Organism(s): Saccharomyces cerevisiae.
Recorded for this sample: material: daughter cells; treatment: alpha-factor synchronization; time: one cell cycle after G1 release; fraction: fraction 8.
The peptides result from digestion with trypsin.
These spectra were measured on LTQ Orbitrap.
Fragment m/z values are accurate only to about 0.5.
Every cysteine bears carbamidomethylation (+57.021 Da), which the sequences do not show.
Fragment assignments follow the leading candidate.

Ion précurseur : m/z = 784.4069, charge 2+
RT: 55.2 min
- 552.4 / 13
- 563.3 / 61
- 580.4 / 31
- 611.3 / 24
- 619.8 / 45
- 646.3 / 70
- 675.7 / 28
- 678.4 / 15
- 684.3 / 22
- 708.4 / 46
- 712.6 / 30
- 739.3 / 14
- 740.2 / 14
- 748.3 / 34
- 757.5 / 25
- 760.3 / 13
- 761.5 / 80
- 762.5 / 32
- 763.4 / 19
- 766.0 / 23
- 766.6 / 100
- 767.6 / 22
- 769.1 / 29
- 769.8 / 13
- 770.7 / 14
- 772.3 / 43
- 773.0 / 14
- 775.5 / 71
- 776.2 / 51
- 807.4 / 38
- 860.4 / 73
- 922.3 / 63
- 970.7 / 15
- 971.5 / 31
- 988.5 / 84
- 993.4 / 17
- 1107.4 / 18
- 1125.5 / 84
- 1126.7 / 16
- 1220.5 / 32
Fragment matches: 646.3 = y6; 761.5 = y7; 860.4 = y8; 988.5 = y9; 1125.5 = y10; 563.3 = y10++; 619.8 = y11++; 684.3 = y12++; 580.4 = b5; 708.4 = b6; 807.4 = b7; 922.3 = b8; 993.4 = b9; 1107.4 = b10; 1220.5 = b11; 775.5 = precursor-H2O++; 762.5 = y7 isotope; 1126.7 = y10 isotope
Interpretation: SLEIHQVDANLNSK 0.99
Modified residues: none | Molecular formula: C66H110N20O24 | Bonds covered: 10 of 13 | Source protein: Factor arrest protein 8 (FAR8, Q05040) | Residues: 216-229 | Protein's organism: Saccharomyces cerevisiae | Residues the ladder does not order: S1-L2, N12-K14